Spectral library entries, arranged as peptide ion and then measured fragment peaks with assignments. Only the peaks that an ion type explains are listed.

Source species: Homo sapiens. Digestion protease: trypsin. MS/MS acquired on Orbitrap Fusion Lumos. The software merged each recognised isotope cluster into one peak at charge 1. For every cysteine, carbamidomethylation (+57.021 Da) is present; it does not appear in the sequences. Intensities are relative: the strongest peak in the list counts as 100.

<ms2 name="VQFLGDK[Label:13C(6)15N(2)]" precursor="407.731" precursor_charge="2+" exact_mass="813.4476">
<mz>120.081 137.116 155.127 211.108 228.134 233.165 261.160 270.154 327.176 433.209 440.260 587.329 697.376 698.362 715.386</mz>
<intensity>11 12 12 15 25 11 7 8 38 6 25 100 20 52 27</intensity>
<annotation>"immonium F" "y(1)-H2O" "y(1)" "b(2)-NH3" "b(2)" "internal-FL-CO" "internal-FL" "y(2)" "y(3)" "internal-FLGD" "y(4)" "y(5)" "y(6)-H2O" "y(6)-NH3" "y(6)"</annotation>
</ms2>
Estimated confidence: 99%